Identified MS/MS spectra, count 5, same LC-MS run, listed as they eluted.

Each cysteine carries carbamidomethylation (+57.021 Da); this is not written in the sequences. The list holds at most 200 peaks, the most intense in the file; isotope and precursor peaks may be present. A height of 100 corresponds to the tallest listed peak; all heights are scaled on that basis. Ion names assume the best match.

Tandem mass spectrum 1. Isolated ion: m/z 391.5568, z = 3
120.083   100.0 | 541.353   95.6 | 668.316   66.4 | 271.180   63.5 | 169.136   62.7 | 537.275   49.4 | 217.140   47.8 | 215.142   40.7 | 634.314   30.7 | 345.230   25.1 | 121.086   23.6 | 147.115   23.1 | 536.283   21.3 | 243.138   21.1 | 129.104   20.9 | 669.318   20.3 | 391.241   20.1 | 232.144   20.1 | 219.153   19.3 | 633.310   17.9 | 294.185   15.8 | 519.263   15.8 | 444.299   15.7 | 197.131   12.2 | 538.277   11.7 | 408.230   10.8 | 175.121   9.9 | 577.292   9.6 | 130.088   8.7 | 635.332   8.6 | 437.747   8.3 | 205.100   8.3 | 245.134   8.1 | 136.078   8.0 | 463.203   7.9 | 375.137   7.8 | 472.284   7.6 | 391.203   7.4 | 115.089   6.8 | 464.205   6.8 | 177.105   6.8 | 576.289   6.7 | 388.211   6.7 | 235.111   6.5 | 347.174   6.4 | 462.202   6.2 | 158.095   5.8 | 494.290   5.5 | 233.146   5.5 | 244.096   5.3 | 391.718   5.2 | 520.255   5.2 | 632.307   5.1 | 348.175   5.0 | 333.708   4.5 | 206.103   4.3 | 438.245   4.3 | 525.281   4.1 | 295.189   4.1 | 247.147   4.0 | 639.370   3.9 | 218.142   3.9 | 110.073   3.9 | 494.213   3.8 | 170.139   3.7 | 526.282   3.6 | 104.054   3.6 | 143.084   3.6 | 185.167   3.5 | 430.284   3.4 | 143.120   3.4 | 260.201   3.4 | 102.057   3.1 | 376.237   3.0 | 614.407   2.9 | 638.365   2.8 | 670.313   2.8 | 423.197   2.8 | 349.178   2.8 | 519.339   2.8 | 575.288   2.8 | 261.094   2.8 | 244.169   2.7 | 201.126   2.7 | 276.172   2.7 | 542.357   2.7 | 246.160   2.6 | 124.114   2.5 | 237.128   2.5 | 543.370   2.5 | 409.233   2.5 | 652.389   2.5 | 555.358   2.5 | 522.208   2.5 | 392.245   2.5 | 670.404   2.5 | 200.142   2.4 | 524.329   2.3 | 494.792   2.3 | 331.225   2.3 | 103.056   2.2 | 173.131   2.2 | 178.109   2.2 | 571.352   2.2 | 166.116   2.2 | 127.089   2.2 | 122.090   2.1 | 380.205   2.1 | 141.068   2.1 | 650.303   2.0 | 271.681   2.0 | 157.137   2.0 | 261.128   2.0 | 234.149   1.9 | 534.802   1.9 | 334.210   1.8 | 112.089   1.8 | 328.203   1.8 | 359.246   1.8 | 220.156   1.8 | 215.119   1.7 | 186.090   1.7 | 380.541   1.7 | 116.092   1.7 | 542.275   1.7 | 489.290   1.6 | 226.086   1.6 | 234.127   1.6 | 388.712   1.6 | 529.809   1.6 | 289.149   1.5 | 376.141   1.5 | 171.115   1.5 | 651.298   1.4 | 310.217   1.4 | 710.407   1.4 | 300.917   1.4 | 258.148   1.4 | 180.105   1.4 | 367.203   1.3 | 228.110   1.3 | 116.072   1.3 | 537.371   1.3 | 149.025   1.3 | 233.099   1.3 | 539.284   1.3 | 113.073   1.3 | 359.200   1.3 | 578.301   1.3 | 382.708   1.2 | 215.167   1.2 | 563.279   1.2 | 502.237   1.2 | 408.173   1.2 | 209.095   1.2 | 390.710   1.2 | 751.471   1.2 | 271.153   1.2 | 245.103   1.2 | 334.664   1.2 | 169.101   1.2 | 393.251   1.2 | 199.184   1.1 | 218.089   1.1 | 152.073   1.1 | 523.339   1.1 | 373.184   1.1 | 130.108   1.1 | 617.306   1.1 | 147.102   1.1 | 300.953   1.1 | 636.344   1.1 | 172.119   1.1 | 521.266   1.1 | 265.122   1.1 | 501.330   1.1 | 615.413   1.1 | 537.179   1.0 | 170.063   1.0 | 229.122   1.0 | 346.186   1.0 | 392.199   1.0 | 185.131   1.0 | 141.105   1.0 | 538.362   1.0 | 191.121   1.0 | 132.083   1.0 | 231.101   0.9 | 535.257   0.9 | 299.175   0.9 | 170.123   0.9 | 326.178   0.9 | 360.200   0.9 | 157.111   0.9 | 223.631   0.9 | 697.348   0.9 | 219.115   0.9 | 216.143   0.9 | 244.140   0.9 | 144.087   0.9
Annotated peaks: 102.057 is immonium E, 112.089 is immonium R-NH3, 157.111 is y1-H2O, 158.095 is a2, 166.116 is y2 2+, 175.121 is y1, 186.090 is b2, 215.119 is y3-NH3 2+, 223.631 is y3 2+, 271.180 is a3, 299.175 is b3, 331.225 is y2, 388.211 is y6 2+, 388.712 is y6 2+ isotope, 437.747 is y7 2+, 438.245 is y7 2+ isotope, 494.290 is y8 2+, 494.792 is y8 2+ isotope, 529.809 is y9 2+
Proposed peptide: NALVSIEDRR, fairly confident
Formula: C48H85N17O17
Precursor mass error: +15.0 ppm
Matched intensity: 9%

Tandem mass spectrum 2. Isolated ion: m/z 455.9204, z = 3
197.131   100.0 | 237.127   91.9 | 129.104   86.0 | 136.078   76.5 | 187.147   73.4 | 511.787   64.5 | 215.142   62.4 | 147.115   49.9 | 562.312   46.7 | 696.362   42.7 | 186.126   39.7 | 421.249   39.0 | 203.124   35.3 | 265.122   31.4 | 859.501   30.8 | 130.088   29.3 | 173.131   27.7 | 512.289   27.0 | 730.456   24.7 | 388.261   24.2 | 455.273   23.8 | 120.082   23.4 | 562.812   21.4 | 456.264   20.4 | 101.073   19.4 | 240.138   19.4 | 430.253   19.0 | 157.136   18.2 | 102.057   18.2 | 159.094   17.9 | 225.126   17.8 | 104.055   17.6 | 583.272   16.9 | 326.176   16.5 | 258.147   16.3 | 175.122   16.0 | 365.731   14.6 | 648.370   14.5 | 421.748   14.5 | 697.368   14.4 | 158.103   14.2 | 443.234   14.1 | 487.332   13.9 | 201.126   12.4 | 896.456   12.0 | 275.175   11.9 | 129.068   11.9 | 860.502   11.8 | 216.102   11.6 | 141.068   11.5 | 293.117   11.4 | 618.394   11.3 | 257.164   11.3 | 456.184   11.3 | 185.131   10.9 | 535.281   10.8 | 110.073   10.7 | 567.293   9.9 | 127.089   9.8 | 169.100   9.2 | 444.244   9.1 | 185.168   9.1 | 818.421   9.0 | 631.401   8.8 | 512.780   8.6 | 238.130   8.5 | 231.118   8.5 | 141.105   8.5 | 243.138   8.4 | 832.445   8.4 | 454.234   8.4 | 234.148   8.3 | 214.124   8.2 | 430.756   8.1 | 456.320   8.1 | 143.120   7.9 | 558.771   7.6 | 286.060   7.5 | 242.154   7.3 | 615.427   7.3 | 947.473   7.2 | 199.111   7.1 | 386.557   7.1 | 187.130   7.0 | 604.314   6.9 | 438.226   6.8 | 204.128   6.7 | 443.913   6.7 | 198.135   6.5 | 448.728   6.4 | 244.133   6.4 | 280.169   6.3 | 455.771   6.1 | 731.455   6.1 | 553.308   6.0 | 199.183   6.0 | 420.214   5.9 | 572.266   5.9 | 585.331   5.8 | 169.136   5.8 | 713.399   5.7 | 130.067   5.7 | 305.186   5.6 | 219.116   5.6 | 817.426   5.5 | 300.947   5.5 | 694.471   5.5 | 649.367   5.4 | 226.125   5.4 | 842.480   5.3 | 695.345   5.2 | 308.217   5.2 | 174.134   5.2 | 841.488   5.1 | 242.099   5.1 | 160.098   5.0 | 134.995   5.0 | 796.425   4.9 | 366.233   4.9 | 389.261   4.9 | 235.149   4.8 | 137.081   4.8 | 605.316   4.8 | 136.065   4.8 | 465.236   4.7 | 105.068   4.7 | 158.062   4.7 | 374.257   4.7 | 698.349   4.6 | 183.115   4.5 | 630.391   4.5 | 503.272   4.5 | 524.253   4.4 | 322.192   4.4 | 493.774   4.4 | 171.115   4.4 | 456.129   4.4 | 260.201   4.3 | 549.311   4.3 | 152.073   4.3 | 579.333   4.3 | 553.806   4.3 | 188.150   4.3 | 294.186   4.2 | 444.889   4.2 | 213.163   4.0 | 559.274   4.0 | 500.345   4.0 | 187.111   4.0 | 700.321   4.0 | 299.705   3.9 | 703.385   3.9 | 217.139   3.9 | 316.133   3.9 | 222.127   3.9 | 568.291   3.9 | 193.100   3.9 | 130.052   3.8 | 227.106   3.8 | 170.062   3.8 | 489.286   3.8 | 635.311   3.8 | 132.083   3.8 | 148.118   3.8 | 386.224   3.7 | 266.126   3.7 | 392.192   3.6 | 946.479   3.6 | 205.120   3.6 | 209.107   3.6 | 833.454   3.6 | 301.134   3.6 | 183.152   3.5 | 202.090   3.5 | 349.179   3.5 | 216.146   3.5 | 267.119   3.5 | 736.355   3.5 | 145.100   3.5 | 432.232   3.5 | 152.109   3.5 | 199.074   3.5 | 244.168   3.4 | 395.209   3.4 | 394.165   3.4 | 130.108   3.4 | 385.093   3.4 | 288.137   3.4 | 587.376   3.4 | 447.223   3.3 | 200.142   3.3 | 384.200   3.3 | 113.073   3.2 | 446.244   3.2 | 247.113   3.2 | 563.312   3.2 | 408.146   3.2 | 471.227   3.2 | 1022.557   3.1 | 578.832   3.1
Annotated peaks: 101.073 is immonium Q, 102.057 is a1, 129.104 is y1-H2O, 130.088 is y1-NH3, 136.078 is immonium Y, 137.081 is immonium Y isotope, 147.115 is y1, 148.118 is y1 isotope, 215.142 is a2, 216.146 is a2 isotope, 225.126 is b2-H2O, 243.138 is b2, 244.168 is y4 2+, 257.164 is y2-H2O, 258.147 is y2-NH3, 275.175 is y2, 299.705 is y5-NH3 2+, 308.217 is y5 2+, 326.176 is b3-H2O, 365.731 is y6 2+, 366.233 is y6 2+ isotope, 388.261 is y3, 389.261 is y3 isotope, 394.165 is internal TYE, 408.146 is internal YED, 421.249 is y7-H2O 2+, 421.748 is y7-H2O 2+ isotope, 430.253 is y7 2+, 430.756 is y7 2+ isotope, 487.332 is y4, 503.272 is y8-NH3 2+, 511.787 is y8 2+, 512.289 is y8 2+ isotope, 553.308 is y9-H2O 2+, 553.806 is y9-H2O 2+ isotope, 562.312 is y9 2+, 562.812 is y9 2+ isotope, 563.312 is y9 2+ 2nd isotope, 615.427 is y5, 730.456 is y6, 731.455 is y6 isotope, 841.488 is y7-H2O, 842.480 is y7-NH3, 859.501 is y7, 860.502 is y7 isotope, 1022.557 is y8
Proposed peptide: ELTYEDKVLQK, confident
Formula: C61H100N14O21
Precursor mass error: +15.1 ppm
Matched intensity: 38%
Likely interfering peptide: MVWENVDDKAR (3+, m/z 454.89): 175.122 is y1, 231.118 is b2, 374.257 is y3, 489.286 is y4, 604.314 is y5, 703.385 is y6, 817.426 is y7, 946.479 is y8

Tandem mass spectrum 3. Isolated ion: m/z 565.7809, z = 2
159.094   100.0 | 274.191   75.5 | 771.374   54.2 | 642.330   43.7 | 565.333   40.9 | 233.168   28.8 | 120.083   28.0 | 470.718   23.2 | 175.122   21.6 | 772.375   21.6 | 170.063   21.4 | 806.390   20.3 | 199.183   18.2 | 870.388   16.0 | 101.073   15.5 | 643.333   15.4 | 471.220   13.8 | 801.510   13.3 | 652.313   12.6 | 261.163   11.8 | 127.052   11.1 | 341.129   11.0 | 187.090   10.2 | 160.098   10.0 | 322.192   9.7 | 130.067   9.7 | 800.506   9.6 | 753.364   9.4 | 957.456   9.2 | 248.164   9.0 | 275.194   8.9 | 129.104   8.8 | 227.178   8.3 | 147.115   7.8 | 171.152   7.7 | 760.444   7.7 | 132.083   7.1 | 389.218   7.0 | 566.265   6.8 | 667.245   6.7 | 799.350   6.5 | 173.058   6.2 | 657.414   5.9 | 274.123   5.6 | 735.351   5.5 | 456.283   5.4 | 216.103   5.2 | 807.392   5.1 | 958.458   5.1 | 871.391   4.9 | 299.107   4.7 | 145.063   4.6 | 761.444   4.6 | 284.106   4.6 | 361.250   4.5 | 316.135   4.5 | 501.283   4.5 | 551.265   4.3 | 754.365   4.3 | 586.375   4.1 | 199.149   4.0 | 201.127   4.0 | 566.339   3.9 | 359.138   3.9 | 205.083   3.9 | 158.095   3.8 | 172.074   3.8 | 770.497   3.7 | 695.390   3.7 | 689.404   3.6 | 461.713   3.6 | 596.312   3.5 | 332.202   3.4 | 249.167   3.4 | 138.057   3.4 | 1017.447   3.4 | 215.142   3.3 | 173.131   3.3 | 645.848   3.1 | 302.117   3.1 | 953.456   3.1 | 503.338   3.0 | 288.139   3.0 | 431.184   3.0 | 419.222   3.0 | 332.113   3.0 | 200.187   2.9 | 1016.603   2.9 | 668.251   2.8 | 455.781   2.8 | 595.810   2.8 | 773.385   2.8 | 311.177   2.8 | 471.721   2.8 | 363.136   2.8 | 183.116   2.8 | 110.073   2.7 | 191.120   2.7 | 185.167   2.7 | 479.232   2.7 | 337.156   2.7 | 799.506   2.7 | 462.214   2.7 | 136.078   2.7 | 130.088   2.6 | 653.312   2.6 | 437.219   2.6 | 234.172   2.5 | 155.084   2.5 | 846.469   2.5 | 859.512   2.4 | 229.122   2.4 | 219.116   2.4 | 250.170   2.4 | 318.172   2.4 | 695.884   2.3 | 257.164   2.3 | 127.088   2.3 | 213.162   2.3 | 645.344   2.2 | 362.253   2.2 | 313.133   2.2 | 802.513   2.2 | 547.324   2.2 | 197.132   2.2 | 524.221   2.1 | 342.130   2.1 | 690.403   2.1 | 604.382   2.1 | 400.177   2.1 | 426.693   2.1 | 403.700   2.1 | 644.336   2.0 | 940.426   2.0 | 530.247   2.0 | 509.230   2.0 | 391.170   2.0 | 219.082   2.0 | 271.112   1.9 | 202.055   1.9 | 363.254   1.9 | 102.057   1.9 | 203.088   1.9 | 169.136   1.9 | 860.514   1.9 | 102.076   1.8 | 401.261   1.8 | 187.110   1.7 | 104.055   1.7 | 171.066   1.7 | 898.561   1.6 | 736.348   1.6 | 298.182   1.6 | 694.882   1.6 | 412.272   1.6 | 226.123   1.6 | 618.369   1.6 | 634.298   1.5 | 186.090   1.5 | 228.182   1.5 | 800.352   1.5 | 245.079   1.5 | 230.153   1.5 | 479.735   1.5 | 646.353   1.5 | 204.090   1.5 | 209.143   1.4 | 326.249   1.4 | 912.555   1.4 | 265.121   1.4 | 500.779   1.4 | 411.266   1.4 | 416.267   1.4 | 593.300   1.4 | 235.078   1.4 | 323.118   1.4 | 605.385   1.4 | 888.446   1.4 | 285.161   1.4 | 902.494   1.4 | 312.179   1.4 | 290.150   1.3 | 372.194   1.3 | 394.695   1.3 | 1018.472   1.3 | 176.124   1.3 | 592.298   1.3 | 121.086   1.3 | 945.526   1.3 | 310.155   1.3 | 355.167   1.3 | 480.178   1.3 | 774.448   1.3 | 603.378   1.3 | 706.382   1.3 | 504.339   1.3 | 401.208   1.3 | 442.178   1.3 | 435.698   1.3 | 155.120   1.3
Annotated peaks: 104.055 is immonium M, 120.083 is immonium F, 121.086 is immonium F isotope, 158.095 is y1-NH3, 175.122 is y1, 176.124 is y1 isotope, 233.168 is a2, 234.172 is a2 isotope, 261.163 is b2, 290.150 is y2, 332.202 is b3, 391.170 is y6-H2O 2+, 400.177 is y6 2+, 403.700 is y7-CH4SO 2+, 426.693 is y7-H2O 2+, 435.698 is y7 2+, 437.219 is y3, 509.230 is y8 2+, 551.265 is y4, 634.298 is y5-H2O, 652.313 is y5, 653.312 is y5 isotope, 735.351 is y6-CH4SO, 736.348 is y6-CH4SO isotope, 799.350 is y6, 800.352 is y6 isotope, 806.390 is y7-CH4SO, 807.392 is y7-CH4SO isotope, 870.388 is y7, 871.391 is y7 isotope, 953.456 is y8-CH4SO
Proposed peptide: LFAM[+15.9949]TNFDR, fairly confident
Formula: C50H75N13O15S
Precursor mass error: +21.8 ppm
Matched intensity: 17%

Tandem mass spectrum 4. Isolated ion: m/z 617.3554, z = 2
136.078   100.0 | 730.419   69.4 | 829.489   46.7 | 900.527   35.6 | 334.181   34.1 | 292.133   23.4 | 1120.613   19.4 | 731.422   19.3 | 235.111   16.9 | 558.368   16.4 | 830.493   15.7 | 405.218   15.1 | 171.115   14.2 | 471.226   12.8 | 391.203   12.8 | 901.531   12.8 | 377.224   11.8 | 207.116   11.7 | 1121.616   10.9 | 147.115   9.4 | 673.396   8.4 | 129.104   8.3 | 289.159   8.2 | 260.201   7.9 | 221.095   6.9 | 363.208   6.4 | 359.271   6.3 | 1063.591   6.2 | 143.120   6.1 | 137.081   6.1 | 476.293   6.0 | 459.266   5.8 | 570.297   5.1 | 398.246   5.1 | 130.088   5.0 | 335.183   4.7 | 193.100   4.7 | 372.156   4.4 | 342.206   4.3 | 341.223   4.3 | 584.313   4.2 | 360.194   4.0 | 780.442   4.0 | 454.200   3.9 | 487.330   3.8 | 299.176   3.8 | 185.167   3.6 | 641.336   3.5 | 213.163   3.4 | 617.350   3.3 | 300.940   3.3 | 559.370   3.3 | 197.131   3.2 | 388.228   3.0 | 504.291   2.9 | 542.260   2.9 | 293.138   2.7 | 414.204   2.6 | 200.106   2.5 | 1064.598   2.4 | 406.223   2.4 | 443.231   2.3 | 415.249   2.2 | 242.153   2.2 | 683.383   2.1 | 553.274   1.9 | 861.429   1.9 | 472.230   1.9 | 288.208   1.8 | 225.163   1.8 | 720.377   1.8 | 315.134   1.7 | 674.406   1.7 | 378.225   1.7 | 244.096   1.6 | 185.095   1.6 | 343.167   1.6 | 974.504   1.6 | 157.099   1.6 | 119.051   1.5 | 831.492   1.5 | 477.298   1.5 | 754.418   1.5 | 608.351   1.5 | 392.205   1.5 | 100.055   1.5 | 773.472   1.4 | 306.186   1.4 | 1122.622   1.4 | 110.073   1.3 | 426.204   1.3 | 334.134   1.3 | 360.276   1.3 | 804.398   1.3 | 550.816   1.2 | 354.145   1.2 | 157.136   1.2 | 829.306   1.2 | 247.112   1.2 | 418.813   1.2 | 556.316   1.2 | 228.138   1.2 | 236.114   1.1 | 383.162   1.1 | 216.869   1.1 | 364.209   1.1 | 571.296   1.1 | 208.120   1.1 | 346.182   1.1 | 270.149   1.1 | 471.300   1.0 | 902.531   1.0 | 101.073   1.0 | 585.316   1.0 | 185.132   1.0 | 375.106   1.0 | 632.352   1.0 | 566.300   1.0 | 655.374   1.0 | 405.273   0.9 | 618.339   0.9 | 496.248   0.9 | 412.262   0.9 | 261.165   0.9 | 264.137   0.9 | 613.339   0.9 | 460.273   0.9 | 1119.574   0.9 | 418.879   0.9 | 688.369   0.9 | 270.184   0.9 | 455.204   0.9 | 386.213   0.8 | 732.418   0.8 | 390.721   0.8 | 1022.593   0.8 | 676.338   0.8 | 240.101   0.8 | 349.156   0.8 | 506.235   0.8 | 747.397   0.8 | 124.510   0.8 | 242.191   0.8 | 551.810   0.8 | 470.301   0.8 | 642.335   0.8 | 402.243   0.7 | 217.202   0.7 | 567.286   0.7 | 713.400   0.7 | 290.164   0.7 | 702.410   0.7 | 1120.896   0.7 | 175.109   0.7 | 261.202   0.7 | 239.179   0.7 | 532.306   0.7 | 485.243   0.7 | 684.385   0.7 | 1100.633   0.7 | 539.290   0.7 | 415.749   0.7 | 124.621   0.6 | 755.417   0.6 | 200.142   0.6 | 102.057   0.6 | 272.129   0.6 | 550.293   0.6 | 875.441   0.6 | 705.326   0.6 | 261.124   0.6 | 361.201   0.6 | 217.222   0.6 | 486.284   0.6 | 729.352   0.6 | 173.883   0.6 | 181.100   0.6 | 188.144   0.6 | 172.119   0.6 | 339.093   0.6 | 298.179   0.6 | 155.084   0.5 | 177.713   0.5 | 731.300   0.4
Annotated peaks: 101.073 is immonium Q, 129.104 is y1-H2O, 130.088 is y1-NH3, 136.078 is immonium Y, 137.081 is immonium Y isotope, 143.120 is a2, 147.115 is y1, 157.099 is internal VG, 171.115 is b2, 172.119 is b2 isotope, 185.167 is internal VI-CO, 193.100 is internal GY-CO, 200.106 is internal AQ, 200.142 is internal QV-CO, 207.116 is internal YA-CO, 208.120 is internal YA-CO isotope, 213.163 is internal VI, 221.095 is internal GY, 228.138 is internal QV, 235.111 is internal YA, 236.114 is internal YA isotope, 242.191 is y2-H2O, 244.096 is internal GDA, 260.201 is y2, 261.202 is y2 isotope, 272.129 is internal VGD, 292.133 is internal GYA, 293.138 is internal GYA isotope, 299.176 is internal AQV, 306.186 is a3, 315.134 is internal DAQ, 334.181 is b3, 335.183 is b3 isotope, 341.223 is internal QVI, 343.167 is internal AVGD, 359.271 is y3, 360.276 is y3 isotope, 372.156 is internal GDAQ, 377.224 is a4, 378.225 is a4 isotope, 391.203 is internal GYAV, 392.205 is internal GYAV isotope, 405.218 is b4, 406.223 is b4 isotope, 412.262 is internal AQVI, 414.204 is internal DAQV, 415.249 is y8 2+, 415.749 is y8 2+ isotope, 470.301 is y4-NH3, 476.293 is a5, 477.298 is a5 isotope, 487.330 is y4, 504.291 is b5, 551.810 is y11-H2O 2+, 558.368 is y5, 559.370 is y5 isotope, 608.351 is p-H2O 2+, 617.350 is p 2+, 673.396 is y6, 674.406 is y6 isotope, 676.338 is b7, 730.419 is y7, 731.422 is y7 isotope, 829.489 is y8, 830.493 is y8 isotope, 831.492 is y8 2nd isotope, 875.441 is b9, 900.527 is y9, 901.531 is y9 isotope, 902.531 is y9 2nd isotope, 974.504 is b10, 1063.591 is y10, 1064.598 is y10 isotope, 1120.613 is y11, 1121.616 is y11 isotope, 1122.622 is y11 2nd isotope
Proposed peptide: IGYAVGDAQVIK, confident
Formula: C56H92N14O17
Precursor mass error: +16.0 ppm
Matched intensity: 79%

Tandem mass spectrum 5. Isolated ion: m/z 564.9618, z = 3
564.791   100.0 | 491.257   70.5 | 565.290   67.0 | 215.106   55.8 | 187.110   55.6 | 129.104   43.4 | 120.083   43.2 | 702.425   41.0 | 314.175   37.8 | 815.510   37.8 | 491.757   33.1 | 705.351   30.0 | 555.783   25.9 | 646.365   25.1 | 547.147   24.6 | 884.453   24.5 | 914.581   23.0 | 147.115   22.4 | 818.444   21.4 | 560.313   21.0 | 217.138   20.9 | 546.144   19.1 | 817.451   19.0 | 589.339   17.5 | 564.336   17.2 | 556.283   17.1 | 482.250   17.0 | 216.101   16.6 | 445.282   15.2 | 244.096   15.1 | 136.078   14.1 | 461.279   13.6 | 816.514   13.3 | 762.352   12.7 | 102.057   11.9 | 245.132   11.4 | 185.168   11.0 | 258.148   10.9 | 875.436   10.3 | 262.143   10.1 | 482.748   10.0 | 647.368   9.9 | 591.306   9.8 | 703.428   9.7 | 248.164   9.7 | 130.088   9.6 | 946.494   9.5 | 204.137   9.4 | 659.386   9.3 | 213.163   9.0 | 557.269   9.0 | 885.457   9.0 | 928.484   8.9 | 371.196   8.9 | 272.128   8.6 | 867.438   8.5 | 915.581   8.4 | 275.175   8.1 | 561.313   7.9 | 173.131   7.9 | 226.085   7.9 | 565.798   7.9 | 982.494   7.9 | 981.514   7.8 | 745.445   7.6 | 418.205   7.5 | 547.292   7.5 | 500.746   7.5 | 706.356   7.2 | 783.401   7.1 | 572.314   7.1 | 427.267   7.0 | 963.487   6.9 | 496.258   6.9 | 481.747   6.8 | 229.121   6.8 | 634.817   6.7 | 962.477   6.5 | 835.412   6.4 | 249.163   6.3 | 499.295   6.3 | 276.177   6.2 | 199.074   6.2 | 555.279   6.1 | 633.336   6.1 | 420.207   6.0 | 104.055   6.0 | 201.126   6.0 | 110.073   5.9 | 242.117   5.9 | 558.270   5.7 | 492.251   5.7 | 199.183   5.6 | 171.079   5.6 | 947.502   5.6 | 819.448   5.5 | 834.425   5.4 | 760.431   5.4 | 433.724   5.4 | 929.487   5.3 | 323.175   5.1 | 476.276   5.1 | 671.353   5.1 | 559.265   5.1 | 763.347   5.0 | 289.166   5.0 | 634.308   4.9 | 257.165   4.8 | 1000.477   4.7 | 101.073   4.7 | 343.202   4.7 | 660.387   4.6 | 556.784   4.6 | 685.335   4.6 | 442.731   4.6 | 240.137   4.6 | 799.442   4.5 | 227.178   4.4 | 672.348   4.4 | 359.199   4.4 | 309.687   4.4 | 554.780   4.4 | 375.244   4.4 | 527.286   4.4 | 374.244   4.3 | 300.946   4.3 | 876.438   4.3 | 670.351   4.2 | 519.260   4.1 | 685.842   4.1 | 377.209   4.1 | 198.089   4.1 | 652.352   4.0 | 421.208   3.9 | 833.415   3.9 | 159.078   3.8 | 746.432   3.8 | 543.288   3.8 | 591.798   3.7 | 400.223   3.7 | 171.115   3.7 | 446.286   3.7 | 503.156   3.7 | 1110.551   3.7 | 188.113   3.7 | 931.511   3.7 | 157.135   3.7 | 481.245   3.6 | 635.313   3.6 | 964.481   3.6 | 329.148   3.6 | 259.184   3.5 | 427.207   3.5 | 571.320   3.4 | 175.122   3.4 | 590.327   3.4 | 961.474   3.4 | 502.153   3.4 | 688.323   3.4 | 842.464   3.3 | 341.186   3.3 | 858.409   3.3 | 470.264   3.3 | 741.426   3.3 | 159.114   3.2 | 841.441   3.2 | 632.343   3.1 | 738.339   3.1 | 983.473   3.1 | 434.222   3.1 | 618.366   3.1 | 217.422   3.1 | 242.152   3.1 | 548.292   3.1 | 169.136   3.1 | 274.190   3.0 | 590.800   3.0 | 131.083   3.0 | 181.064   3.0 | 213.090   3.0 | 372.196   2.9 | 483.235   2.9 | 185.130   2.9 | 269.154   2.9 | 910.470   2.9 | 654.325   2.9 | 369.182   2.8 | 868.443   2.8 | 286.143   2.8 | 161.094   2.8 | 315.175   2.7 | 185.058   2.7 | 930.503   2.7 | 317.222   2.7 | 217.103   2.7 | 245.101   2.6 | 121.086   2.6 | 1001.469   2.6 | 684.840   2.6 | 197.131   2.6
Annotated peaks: 101.073 is immonium Q, 102.057 is immonium E, 120.083 is immonium F, 121.086 is immonium F isotope, 129.104 is y1-H2O, 130.088 is y1-NH3, 147.115 is y1, 216.101 is a2, 217.103 is a2 isotope, 226.085 is b2-H2O, 244.096 is b2, 245.101 is b2 isotope, 248.164 is y2, 359.199 is y3-H2O, 377.209 is y3, 476.276 is y4, 519.260 is b4, 591.306 is y5, 688.323 is y6-NH3, 705.351 is y6, 706.356 is y6 isotope, 762.352 is b6, 818.444 is y7, 819.448 is y7 isotope, 858.409 is b7-NH3, 875.436 is b7, 876.438 is b7 isotope
Proposed peptide: NEKFDQLINDVETK, confident
Formula: C73H117N19O27
Precursor mass error: +15.9 ppm
Matched intensity: 17%
Likely interfering peptide: DVVLLQSGIGK (2+, m/z 564.84): 204.137 is y2, 215.106 is b2, 314.175 is b3, 317.222 is y3, 374.244 is y4, 461.279 is y5, 589.339 is y6, 702.425 is y7, 815.510 is y8, 914.581 is y9

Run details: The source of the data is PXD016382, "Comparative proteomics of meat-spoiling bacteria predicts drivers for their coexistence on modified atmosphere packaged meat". The sample: material: bacterial cells; medium: meat simulation medium; time: exponential growth phase. Proteins were cut into peptides with trypsin. The fragmentation method was HCD, and the measurements were made on Q Exactive HF-X.